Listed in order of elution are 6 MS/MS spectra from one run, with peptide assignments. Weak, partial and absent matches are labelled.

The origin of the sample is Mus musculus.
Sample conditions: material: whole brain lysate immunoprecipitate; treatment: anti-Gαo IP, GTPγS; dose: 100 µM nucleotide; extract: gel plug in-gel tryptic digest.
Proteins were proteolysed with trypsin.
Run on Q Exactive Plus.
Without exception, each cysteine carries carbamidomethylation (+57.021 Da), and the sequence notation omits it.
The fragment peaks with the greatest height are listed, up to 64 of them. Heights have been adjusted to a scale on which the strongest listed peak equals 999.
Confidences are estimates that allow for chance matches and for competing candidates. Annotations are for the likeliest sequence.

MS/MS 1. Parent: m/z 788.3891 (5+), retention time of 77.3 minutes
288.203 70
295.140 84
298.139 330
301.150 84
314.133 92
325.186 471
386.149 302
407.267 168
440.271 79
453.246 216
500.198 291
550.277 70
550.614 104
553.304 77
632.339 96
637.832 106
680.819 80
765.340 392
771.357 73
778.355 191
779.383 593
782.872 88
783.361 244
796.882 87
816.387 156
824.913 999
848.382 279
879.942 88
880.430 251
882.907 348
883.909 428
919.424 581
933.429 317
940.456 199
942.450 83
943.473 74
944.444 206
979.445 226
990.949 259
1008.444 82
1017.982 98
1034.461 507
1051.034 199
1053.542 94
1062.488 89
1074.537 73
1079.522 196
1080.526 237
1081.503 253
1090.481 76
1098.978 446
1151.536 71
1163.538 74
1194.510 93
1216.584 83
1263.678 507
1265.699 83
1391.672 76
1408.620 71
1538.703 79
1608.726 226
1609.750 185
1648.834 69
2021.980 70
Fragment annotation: 440.271 is y3+ | 940.456 is y7+ | 1053.542 is y8+ | 1263.678 is y10+ | 632.339 is y10++ | 1648.834 is y13+ | 824.913 is y13++ | 550.277 is y13+++ | 1051.034 is y17++ | 301.150 is b3+ | 944.444 is b8+ | 1081.503 is b9+ | 782.872 is b14++ | 848.382 is b15++ | 883.909 is b16++ | 919.424 is b17++ | 816.387 is y13-NH3++ | 879.942 is y14-H2O++ | 880.430 is y14-NH3++ | 325.186 is internal PVQ | 386.149 is internal QPC | 453.246 is internal PVQQ | 550.614 is y13+++ 13C
Peptide call: TQAEQEKEHPIESGMAAPVQQPCQPILNEQEHRK
P(correct): 90%
Modified residues: only the fixed ones | Calculated mass: 3936.8847 Da | Organism: Mus musculus

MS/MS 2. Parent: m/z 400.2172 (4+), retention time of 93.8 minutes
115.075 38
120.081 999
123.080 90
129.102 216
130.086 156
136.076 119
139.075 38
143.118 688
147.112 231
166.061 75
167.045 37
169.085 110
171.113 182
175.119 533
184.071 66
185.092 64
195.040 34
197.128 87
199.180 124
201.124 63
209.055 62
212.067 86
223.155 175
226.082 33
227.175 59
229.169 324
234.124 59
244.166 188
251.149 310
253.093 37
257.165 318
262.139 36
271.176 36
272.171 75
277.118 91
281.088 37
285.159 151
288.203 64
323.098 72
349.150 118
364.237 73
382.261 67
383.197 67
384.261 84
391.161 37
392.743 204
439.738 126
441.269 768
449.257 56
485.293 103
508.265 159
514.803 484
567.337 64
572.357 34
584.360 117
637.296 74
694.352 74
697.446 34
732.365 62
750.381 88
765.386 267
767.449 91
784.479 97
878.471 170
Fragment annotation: 147.112 is y1+ | 262.139 is y2+ | 694.352 is y5+ | 765.386 is y6+ | 383.197 is y6++ | 878.471 is y7+ | 439.738 is y7++ | 508.265 is y8++ | 129.102 is y1-H2O+ | 130.086 is y1-NH3+ | 212.067 is b2-NH3+ | 120.081 is imm. F
Peptide call: NNQLLHLAFREDK
P(correct): 99%
Modified residues: none | Calculated mass: 1596.8372 Da | Organism: Mus musculus

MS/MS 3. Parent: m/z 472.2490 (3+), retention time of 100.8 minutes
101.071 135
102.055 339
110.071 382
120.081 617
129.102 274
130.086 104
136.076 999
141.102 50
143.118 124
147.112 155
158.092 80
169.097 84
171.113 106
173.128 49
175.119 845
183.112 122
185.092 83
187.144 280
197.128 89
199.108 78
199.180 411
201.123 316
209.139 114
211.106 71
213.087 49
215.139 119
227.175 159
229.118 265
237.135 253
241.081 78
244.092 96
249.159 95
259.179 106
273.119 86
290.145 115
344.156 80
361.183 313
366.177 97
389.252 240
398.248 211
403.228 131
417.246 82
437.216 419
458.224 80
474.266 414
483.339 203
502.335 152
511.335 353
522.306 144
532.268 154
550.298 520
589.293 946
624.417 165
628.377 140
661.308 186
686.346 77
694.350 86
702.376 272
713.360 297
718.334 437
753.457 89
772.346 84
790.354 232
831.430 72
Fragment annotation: 175.119 is y1+ | 290.145 is y2+ | 361.183 is y3+ | 474.266 is y4+ | 589.293 is y5+ | 702.376 is y6+ | 237.135 is b2+ | 366.177 is b3+ | 437.216 is b4+ | 550.298 is b5+ | 713.360 is b6+ | 158.092 is y1-NH3+ | 273.119 is y2-NH3+ | 344.156 is y3-NH3+ | 209.139 is a2+ | 522.306 is a5+ | 201.123 is internal VE-CO | 211.106 is internal VE-H2O | 229.118 is internal VE | 102.055 is imm. E | 110.071 is imm. H | 136.076 is imm. Y
Peptide call: HVEAIYIDIADR
P(correct): 99%
Modified residues: none | Calculated mass: 1413.7252 Da | Organism: Mus musculus

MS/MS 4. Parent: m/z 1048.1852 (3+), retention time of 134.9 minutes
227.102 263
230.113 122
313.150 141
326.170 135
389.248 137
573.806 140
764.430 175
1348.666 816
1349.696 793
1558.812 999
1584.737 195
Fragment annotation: 389.248 is y3+ | 764.430 is y6+ | 1348.666 is y12+ | 1558.812 is y14+ | 1584.737 is b15+ | 573.806 is y10-H2O++ | 227.102 is internal PE | 230.113 is internal TQ | 313.150 is internal PSQ | 326.170 is internal PEV
Peptide call: MHSSVTQATQTSPEVPLPSQSANFLDITR
P(correct): 60%

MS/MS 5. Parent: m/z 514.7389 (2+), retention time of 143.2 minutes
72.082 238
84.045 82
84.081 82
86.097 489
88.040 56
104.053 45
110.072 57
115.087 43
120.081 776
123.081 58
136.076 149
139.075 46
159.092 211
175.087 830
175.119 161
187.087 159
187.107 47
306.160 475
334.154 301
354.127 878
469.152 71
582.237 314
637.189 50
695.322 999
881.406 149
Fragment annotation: 175.119 is y1+ | 695.322 is y7+ | 881.406 is y8+ | 334.154 is b2+ | 306.160 is a2+ | 88.040 is imm. D | 110.072 is imm. H | 120.081 is imm. F | 159.092 is imm. W
Peptide call: FWGGDHPGR
P(correct): 90%
Modified residues: none | Calculated mass: 1027.4624 Da | Organism: Mus musculus

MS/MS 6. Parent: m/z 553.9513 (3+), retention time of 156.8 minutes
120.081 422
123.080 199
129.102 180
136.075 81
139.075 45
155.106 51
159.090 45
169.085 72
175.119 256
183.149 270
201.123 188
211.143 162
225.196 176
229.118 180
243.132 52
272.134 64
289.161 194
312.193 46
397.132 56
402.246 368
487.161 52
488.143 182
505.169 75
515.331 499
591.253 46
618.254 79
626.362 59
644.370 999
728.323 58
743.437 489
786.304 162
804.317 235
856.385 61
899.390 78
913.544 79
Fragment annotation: 175.119 is y1+ | 289.161 is y2+ | 402.246 is y3+ | 515.331 is y4+ | 644.370 is y5+ | 743.437 is y6+ | 913.544 is y8+ | 505.169 is b4+ | 618.254 is b5+ | 804.317 is b7+ | 272.134 is y2-NH3+ | 626.362 is y5-H2O+ | 487.161 is b4-H2O+ | 488.143 is b4-NH3+ | 786.304 is b7-H2O+ | 899.390 is b8-H2O+ | 201.123 is internal DI-CO | 229.118 is internal DI | 243.132 is internal IE
Peptide call: QTCDIEGLVELLNR
P(correct): 99%
Modified residues: only the fixed ones | Calculated mass: 1658.8298 Da | Organism: Mus musculus